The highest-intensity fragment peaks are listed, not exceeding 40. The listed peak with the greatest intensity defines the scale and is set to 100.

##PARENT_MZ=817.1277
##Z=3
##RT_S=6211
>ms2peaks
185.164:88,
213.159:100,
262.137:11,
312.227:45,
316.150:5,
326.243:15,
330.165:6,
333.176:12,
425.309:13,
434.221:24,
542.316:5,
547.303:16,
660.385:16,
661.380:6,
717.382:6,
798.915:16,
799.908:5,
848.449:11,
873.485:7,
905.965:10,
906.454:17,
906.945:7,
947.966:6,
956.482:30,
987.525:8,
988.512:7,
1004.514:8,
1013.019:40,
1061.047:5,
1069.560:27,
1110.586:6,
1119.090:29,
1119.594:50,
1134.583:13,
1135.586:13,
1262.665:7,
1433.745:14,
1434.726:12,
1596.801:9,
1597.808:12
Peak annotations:
262.14	y2 +DK
333.18	y3 +A
434.22	y4 +T
547.30	y5 +L
660.39	y6 +L
873.49	y8 +NV
987.53	y9 +N
1134.58	y10 +F
1433.75	y13 +GNK
717.38	y13^2+
1596.80	y14 +Y
798.92	y14^2+
848.45	y15^2+ +V
905.97	y16^2+ +D
956.48	y17^2+ +T
1013.02	y18^2+ +L
1069.56	y19^2+ +I
1119.09	y20^2+ +V
213.16	b2 +VI
312.23	b3 +V
425.31	b4 +I
316.15	y3-NH3
947.97	y17-NH3^2+
1004.51	y18-NH3^2+
1061.05	y19-NH3^2+
1110.59	y20-NH3^2+
185.16	a2
326.24	int(IVI)
330.17	int(LTD)
1119.59	y20^2+ iso1
1135.59	y10 iso1
1597.81	y14 iso1
Match: VIVILTDVYGNKFNNVLLTADK
ID confidence: confident
Also possible: none in contention
Mods: none
Formula: C113H185N27O33
Matched intensity: 91%
Backbone bonds with an ion: 16 of 21
Observed mass: 2448.361 Da
Order taken from the database: V1-I2, G10-K12, N15-V16, D21-K22

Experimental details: The sample: organism: Saccharomyces cerevisiae. The protein sample was treated with trypsin for digestion. Precursor fragmentation: HCD.